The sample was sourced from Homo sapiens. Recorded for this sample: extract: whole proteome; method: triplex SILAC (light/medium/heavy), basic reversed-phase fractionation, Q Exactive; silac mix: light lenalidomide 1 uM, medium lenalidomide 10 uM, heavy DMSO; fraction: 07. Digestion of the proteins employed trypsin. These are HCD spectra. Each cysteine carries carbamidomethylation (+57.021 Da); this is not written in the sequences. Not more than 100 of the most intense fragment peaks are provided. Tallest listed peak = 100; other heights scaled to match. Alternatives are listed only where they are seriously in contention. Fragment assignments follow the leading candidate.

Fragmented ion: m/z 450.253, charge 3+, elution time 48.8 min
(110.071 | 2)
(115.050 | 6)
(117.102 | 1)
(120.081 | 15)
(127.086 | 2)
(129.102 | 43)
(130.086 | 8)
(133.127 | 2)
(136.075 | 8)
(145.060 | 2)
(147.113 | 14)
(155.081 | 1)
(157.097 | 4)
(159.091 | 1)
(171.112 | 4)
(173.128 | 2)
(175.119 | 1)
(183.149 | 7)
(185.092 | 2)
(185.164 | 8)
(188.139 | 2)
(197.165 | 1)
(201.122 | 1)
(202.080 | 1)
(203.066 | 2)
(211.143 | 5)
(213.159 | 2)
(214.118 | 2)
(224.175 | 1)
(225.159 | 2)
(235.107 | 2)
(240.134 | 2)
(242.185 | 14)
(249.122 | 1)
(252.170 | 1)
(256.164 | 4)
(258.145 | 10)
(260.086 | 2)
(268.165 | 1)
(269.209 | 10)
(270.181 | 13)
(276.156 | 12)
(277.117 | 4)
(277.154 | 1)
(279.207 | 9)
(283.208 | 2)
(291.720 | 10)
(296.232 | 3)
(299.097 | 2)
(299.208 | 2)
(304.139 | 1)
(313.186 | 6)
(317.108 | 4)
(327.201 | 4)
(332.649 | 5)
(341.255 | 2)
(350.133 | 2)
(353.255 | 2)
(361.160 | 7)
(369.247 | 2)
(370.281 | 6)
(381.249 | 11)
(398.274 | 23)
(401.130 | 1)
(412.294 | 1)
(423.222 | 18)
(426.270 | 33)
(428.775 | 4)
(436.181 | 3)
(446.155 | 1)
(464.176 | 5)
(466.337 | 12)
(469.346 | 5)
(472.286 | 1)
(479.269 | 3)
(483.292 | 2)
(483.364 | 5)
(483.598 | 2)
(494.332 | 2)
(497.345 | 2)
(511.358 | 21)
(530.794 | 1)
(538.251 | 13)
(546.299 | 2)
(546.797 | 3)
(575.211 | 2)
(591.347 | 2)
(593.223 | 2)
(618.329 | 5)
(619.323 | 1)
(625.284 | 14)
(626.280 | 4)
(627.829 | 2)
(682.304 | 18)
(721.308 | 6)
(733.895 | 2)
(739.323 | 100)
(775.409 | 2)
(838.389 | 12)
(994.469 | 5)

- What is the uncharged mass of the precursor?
  Result 1347.737 Da; calc: (m/z − 1.00728) × 3.

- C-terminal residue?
  Lysine, written K.

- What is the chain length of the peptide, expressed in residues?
  Peptide length = 13 residues.

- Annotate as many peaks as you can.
  internal GG 115.050; immonium F 120.081; y1-H2O 129.102; y1-NH3 130.086; internal GS 145.060; y1 147.113; internal GV 157.097; internal IG 171.112; internal GGS 202.080; internal SD 203.066; internal VGG 214.118; b2-H2O 224.175; b2-NH3 225.159; b2 242.185; internal FE-CO 249.122; internal GVV 256.164; y2-H2O 258.145; internal GSD 260.086; internal IGV 270.181; y2 276.156; internal FE 277.117; internal KIG 299.208; y5-H2O++ 304.139; internal GVVG 313.186; internal GGSD 317.108; y6-H2O++ 332.649; internal SDF 350.133; y7-H2O++ 361.160; internal IGVV 369.247; internal KIGV 398.274; b4 412.294; y3 423.222; a5 483.364; b5-NH3 494.332; b5 511.358; y4 538.251; y12++ 618.329; y5 625.284; y6 682.304; y7-H2O 721.308; y7 739.323; y8 838.389; y10 994.469

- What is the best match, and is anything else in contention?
  1. IKIGVVGGSDFEK [99%]